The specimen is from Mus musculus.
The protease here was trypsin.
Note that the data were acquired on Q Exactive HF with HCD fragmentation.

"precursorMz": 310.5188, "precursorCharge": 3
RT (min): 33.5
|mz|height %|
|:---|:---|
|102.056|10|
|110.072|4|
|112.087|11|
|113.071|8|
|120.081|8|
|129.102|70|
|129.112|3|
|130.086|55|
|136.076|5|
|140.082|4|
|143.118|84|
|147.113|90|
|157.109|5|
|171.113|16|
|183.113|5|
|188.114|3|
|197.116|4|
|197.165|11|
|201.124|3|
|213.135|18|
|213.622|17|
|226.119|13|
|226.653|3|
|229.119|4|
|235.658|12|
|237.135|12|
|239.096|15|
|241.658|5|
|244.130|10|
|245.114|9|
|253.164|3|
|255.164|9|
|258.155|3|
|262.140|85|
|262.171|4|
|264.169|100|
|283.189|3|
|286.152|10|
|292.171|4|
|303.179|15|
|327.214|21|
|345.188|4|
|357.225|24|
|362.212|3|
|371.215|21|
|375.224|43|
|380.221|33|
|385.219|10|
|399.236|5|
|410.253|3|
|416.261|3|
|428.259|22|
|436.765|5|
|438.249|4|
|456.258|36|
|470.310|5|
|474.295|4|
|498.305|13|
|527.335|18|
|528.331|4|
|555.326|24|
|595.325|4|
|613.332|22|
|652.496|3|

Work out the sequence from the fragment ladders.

Precursor m/z 310.5188, charge 3+, neutral mass 928.535 Da.

y-ion ladder, read starting at the C-terminus, from H2O plus a proton (19.018):
y1 147.113: +128.095 = K
y2 262.140: +115.027 = D
y3 375.224: +113.084 = L/I
y4 474.295: +99.071 = V
Remaining mass between the last y ion and MH+: 455.25 = residues left unassigned

The b series goes from the N-terminus, and its starting value is a proton (1.007):
b2 171.113: +170.106 = a gap that may be A + V, or G + L/I (this step gives no order)
b3 327.214: +156.101 = R
b4 456.258: +129.044 = E
b5 555.326: +99.068 = V
Gap from the last b ion to MH+ - H2O: 356.21 = residues left unassigned

The steps fix <170.106>REVLDK, where a mass stands for residues that they leave open. I and L are not distinguished.

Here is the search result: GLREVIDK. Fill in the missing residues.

The gap of 170.106 is GL, calculated 170.106.
Whole peptide: calculated 928.534 Da, measured 928.535.

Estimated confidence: 99%
Assigned peaks: 102.056 [immonium E] | 112.087 [immonium R-NH3] | 129.102 [y1-H2O] | 129.112 [immonium R] | 130.086 [y1-NH3] | 143.118 [a2] | 147.113 [y1] | 171.113 [b2] | 188.114 [y3++] | 201.124 [int. EV-CO] | 229.119 [int. EV] | 244.130 [y2-H2O] | 245.114 [y2-NH3] | 258.155 [int. RE-CO] | 262.140 [y2] | 286.152 [int. RE] | 327.214 [b3] | 371.215 [y6-H2O++] | 375.224 [y3] | 380.221 [y6++] | 385.219 [int. REV] | 399.236 [int. LRE] | 428.259 [a4] | 436.765 [y7++] | 438.249 [b4-H2O] | 456.258 [b4] | 474.295 [y4] | 498.305 [int. LREV] | 555.326 [b5]